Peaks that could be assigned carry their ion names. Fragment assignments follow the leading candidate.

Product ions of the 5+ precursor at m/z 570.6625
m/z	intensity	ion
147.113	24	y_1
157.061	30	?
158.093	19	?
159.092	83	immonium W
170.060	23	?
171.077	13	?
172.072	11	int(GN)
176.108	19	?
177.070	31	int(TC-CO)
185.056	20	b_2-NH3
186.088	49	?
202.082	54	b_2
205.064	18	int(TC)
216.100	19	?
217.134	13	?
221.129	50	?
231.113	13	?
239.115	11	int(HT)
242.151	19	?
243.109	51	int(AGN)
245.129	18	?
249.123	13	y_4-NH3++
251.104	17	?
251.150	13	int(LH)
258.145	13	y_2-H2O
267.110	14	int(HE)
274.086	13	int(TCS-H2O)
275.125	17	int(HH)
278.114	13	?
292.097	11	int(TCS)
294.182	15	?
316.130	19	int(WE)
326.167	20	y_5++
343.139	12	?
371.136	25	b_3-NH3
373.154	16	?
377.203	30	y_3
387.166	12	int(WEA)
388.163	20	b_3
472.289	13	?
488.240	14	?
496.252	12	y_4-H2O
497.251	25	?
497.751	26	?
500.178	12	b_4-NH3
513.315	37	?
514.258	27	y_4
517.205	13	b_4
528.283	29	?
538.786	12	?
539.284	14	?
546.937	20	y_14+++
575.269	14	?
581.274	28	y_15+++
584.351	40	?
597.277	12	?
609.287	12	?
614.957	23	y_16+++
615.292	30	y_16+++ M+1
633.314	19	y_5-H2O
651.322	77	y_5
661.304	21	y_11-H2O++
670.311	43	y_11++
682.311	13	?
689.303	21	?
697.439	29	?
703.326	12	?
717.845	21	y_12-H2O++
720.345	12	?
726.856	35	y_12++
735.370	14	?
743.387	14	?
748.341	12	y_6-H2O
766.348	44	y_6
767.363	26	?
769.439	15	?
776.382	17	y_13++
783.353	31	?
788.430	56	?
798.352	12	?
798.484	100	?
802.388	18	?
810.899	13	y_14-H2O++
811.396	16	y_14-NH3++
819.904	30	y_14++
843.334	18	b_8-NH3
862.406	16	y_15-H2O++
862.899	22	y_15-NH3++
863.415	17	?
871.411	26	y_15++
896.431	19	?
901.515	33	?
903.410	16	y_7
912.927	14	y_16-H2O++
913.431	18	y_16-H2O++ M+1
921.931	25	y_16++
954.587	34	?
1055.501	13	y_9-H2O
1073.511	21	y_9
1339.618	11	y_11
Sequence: SNWEAGNTFTCSVLHEGLHN[Deamidated]HHTEK - almost certain
Mods: deamidation on N20; Theoretical neutral mass: 2848.2623 Da; Error: +4.8 ppm; Share of listed intensity explained: 53%; Order not fixed by the main ion series: S1-N2, A5-F9, H15-E16, G17-L18, T23-E24

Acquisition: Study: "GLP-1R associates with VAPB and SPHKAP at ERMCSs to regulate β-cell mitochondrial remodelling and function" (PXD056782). The sample analysed here came from Rattus norvegicus. Recorded for this sample: material: beta cell line (insulinoma cells); extract: anti-FLAG co-immunoprecipitate, on-bead tryptic digest. Proteolysis was carried out with trypsin. Spectra were acquired by HCD fragmentation; the instrument was Q Exactive.